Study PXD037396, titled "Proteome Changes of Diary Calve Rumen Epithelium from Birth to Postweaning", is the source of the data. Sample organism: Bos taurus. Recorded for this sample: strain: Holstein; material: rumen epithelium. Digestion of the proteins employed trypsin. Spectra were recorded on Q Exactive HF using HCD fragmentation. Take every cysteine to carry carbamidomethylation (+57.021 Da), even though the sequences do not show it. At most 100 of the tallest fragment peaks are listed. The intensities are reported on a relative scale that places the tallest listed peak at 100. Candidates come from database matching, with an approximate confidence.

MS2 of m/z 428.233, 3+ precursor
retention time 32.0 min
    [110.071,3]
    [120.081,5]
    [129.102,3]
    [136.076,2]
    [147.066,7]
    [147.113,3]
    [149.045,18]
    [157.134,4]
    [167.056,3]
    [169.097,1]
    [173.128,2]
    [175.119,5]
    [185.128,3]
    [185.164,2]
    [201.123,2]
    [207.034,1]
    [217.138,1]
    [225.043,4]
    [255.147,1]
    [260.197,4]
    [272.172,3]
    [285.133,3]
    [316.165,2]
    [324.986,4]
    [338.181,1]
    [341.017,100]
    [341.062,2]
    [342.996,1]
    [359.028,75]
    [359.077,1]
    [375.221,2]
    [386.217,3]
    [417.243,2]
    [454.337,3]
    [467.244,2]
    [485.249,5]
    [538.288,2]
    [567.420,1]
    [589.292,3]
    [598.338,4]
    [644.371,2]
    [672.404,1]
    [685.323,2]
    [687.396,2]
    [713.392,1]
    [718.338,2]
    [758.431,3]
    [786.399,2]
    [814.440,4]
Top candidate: ALFHTDLVNPR (probable)
Molecular formula: C58H91N17O16
Theoretical neutral mass: 1281.6830 Da
Bonds covered: 7 of 10
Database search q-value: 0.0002
Protein match: Nidogen-2 (NID2, A7E306)
Measured neutral mass: 1281.677 Da
Assignments: 110.07 imm. H; 120.08 imm. F; 157.13 a2; 175.12 y1; 185.13 b2; 255.15 y2-NH3; 272.17 y2; 386.22 y3; 467.24 y8-H2O 2+; 685.32 b6; 713.39 y6; 814.44 y7